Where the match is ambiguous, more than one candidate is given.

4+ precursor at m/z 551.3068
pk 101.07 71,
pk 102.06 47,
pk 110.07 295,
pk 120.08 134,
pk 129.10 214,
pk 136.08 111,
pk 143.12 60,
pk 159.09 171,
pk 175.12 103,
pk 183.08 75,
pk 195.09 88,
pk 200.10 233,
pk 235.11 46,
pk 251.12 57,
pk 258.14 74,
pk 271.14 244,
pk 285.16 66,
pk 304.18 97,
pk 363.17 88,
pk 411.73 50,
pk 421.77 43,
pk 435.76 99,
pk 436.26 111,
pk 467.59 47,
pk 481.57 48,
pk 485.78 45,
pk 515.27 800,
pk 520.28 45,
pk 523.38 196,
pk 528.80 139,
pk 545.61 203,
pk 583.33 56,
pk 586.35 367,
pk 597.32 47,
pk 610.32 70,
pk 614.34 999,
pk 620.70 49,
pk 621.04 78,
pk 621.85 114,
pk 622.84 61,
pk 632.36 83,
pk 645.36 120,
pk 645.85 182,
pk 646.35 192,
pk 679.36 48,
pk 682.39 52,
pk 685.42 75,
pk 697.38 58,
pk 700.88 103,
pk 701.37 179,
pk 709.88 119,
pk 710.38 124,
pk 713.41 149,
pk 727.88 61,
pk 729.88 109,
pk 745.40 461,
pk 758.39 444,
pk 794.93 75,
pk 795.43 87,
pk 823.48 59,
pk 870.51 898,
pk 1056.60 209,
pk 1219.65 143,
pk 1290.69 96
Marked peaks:
175.12,y1
645.36,y5
870.51,y7
435.76,y7^2
1056.60,y8
528.80,y8^2
1219.65,y9
610.32,y9^2
1290.69,y10
645.85,y10^2
709.88,y11^2
745.40,y12^2
794.93,y13^2
304.18,b2
515.27,b4
258.14,b4^2
614.34,b5
713.41,b6
520.28,y8-NH3^2
700.88,y11-H2O^2
701.37,y11-NH3^2
597.32,b5-NH3
586.35,a5
685.42,a6
200.10,int AQ
235.11,int AY
271.14,int AQA
363.17,int QAY
101.07,imm. Q
102.06,imm. E
120.08,imm. F
136.08,imm. Y
159.09,imm. W
646.35,y10^2 iso1
710.38,y11^2 iso1
795.43,y13^2 iso1
Top candidate: RFPNVVAQAYWPKEEVLR (confidence 99%)
Mods: none | Elemental formula: C103H156N28O26 | Monoisotopic mass: 2201.1746 Da | Mass error: +10.7 ppm | Explained intensity: 72% | Bonds covered: 11 of 17 | Source protein: Polymerase beta nucleotidyltransferase domain-containing protein (DEACI_0636, A0A8S0XV38) | Protein's organism: Acididesulfobacillus acetoxydans

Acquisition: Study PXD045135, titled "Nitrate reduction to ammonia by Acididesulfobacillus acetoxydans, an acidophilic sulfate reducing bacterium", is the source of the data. The sample originates from Acididesulfobacillus acetoxydans. Recorded for this sample: strain: DSM 29876; material: cells; medium: anoxic basal medium with glycerol and yeast extract; time: mid-exponential phase; treatment: sulfate as electron acceptor (20 mM sulfate). The protein sample was treated with trypsin for digestion. For these measurements the instrument was Orbitrap Exploris 480 and fragmentation was done by HCD.